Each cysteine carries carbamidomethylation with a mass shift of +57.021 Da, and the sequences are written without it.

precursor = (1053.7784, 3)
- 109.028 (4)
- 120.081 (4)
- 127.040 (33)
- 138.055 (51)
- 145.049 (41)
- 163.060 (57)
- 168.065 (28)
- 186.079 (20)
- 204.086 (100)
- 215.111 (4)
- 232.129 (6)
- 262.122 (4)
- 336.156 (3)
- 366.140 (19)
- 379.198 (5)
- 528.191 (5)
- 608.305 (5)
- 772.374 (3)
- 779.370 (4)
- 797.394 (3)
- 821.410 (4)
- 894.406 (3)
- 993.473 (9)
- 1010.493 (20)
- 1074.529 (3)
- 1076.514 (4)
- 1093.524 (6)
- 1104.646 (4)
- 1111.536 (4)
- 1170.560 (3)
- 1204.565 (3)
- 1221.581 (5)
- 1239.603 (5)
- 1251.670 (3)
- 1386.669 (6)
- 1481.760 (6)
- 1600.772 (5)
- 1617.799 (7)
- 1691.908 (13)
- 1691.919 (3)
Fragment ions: -
Suggested sequence: none found
Neutral mass: 3158.313 Da

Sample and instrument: Proteolysis was carried out with trypsin.